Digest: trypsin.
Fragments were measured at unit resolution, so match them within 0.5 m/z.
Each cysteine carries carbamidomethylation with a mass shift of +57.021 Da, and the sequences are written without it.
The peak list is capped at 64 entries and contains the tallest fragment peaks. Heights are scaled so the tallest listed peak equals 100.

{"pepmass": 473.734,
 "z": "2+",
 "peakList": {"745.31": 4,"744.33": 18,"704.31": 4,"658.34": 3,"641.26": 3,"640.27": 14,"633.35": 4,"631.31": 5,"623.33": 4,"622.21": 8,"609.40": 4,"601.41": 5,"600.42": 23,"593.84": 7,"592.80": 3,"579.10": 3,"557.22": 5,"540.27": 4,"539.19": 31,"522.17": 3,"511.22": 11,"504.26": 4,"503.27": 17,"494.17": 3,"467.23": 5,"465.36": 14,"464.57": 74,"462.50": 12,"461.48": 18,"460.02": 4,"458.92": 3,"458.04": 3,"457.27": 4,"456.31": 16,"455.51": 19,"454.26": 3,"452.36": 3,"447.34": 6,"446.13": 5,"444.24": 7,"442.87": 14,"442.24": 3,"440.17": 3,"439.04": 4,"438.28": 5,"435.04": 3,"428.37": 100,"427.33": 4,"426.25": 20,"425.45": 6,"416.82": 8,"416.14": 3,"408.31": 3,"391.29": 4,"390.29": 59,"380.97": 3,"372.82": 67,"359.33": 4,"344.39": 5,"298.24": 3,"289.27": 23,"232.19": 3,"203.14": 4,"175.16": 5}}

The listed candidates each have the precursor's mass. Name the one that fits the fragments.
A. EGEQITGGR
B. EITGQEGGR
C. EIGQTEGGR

A = EGEQITGGR. b and y ions matched in the spectrum: 10 for A, 6 for B and 6 for C.

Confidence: 99%
Fragment annotation:
y1 175.16
y2 232.19
y3 289.27
b3-H2O 298.24
y4 390.29
y4 isotope 391.29
b4-H2O 426.25
b4 444.24
precursor-H2O^2 464.57
y5 503.27
y5 isotope 504.26
b5-H2O 539.19
b5 557.22
y6 631.31
b6-H2O 640.27
b6 658.34
a8 744.33